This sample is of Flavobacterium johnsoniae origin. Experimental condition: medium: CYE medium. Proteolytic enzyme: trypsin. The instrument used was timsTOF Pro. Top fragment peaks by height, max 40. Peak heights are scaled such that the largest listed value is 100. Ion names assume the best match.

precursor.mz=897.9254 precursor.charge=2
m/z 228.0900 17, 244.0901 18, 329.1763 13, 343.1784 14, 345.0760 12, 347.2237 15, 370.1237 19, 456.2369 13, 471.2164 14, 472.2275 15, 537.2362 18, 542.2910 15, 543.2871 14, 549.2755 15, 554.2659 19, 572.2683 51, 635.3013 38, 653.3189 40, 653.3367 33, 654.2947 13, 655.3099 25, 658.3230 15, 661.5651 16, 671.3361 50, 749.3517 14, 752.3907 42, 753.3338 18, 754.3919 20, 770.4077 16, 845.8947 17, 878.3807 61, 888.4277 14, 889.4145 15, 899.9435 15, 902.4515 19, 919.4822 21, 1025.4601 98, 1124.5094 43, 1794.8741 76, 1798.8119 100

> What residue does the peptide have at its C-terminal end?
The residue is lysine (K).

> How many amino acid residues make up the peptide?
A total of 16 residues.

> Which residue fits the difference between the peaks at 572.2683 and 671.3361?
A residue mass of 99.0684, that of valine (V), matches the observed gap of 99.0678.

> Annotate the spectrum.
  635.3013 y6
  749.3517 y7
  878.3807 y8
  1025.4601 y9
  1124.5094 y10
  244.0901 b2
  471.2164 b4
  572.2683 b5
  671.3361 b6
  770.4077 b7
  554.2659 b5-H2O
  653.3189 b6-H2O
  752.3907 b7-H2O
  329.1763 a3
  889.4145 p-NH3++

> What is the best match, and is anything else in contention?
ENINTVVFENSNEASK
Estimated confidence: 0.99